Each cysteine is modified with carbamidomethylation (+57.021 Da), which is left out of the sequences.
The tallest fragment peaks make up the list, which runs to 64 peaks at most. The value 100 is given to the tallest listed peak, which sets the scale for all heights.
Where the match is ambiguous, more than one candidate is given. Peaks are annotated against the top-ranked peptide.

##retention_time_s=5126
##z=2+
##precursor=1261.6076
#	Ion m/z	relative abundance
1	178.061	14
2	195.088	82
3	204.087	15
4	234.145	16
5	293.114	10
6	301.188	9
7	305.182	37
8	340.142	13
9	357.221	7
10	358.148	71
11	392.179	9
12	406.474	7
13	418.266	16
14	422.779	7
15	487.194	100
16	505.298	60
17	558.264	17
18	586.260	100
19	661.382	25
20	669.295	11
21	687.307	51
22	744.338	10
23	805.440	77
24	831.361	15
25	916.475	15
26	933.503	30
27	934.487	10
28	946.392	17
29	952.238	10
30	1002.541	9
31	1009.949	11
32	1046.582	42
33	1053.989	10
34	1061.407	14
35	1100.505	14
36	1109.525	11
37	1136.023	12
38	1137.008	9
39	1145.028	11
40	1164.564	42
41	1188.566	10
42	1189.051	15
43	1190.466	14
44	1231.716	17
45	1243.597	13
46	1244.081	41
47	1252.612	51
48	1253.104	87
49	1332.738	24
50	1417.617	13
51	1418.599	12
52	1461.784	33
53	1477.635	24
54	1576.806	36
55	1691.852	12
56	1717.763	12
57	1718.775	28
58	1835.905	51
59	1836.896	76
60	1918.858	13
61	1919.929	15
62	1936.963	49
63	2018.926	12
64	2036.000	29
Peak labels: y2 234.145 | y3 305.182 | y4 418.266 | y5 505.298 | y7 661.382 | y9 805.440 | y10 933.503 | y11 1046.582 | y13 1231.716 | y14 1332.738 | y15 1461.784 | y16 1576.806 | y17 1691.852 | y19 1835.905 | y20 1936.963 | y21 2036.000 | y23²⁺ 1164.564 | b2 195.088 | b3 358.148 | b4 487.194 | b5 586.260 | b6 687.307 | b7 744.338 | b8 831.361 | b9 946.392 | b10 1061.407 | b11 1190.466 | b16 1717.763 | b19 1918.858 | b22²⁺ 1109.525 | b23²⁺ 1145.028 | b24²⁺ 1188.566 | y10-NH3 916.475 | y20-NH3 1919.929 | b3-H2O 340.142 | b6-H2O 669.295 | b22-H2O²⁺ 1100.505 | b23-H2O²⁺ 1136.023 | a5 558.264 | precursor-H2O²⁺ 1252.612 | precursor-NH3²⁺ 1253.104 | int(YE) 293.114 | int(YEV) 392.179 | y19 M+1 1836.896
Matches:
- GHYEVTGSDDETGKLQGSGVSLASK	99%
Calculated monoisotopic mass: 2521.1932 Da
Matched intensity: 84%
Backbone bonds with an ion: 21 of 24
Protein match: Neuroblast differentiation-associated protein AHNAK (AHNAK, Q09666)
Protein positions: 5834-5858
Taxon: Homo sapiens

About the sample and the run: Sampled organism(s): Homo sapiens. Experimental condition: strain: LoVo. The protein sample was treated with trypsin for digestion. Peptide fragmentation: HCD.